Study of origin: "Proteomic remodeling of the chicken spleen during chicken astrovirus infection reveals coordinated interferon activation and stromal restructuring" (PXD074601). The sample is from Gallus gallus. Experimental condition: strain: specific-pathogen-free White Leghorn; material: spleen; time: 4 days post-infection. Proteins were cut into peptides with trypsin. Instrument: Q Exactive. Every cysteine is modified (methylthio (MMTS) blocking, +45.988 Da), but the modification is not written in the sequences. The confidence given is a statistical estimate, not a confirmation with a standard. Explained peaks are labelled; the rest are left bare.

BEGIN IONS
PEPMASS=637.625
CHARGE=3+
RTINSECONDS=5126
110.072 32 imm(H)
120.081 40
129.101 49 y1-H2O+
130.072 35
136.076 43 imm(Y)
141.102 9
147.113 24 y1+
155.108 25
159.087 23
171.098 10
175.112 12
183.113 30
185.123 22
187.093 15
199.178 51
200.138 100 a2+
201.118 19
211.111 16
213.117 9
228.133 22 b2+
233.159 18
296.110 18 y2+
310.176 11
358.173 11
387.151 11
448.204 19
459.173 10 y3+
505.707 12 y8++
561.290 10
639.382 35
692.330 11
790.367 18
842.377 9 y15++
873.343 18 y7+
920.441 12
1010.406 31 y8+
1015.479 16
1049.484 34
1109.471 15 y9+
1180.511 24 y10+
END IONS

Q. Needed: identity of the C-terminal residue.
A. K, lysine.

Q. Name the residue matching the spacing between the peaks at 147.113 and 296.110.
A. Subtraction gives 148.997, which matches the residue mass of cysteine (C) with methylthio (MMTS) blocking (148.997).

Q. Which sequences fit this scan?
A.
1. NLDSTTVAVHGDEIYCK (99%)

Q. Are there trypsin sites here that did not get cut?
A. None were missed.

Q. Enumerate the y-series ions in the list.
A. y1, y2, y3, y7, y8, y9, y10 and y15.

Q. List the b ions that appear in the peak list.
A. b2.